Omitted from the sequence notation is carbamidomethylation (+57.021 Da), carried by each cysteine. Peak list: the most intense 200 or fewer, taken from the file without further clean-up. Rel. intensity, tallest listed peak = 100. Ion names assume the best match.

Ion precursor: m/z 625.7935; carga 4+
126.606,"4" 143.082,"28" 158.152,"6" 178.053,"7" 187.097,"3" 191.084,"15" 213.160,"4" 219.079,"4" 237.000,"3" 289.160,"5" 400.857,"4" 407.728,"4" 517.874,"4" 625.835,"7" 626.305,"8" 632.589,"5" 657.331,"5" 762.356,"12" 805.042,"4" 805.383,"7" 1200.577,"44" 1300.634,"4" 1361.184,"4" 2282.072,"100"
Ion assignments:
a2	191.084
b2	219.079
y2	289.160
y9+++	400.857
y10++	657.331
y19+++	805.042
y19+++ iso1	805.383
y9	1200.577
y18	2282.072
Top candidate: SMNLRPEEDDIPWEDLRDNR
Confidence: probable
Could also be: none found
Formula: C104H162N32O38S
Calculated monoisotopic mass: 2499.1448 Da
Matched intensity: 65%
Backbone bonds with an ion: 5 of 19
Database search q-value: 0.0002
From protein: N-alpha-acetyltransferase 25, NatB auxiliary subunit (NAA25, Q14CX7)
Residues: 637-656
Protein's organism: Homo sapiens
Measured neutral mass: 2499.145 Da
Residues the ladder does not order: N3-D10, P12-D18, N19-R20

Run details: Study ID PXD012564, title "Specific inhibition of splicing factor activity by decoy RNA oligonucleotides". Source species: Homo sapiens. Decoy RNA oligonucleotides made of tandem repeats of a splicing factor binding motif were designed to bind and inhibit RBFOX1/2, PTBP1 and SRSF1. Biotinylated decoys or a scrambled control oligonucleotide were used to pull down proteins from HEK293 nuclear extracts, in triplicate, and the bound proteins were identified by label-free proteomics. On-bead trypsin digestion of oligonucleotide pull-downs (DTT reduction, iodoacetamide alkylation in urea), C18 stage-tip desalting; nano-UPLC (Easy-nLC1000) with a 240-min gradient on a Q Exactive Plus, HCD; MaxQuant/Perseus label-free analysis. Experimental condition: strain: HEK293; material: nuclear extract; extract: biotinylated RNA oligonucleotide pull-down. Proteins were digested with trypsin. Where isotope peaks gave a fragment's charge, it was converted to its singly charged m/z.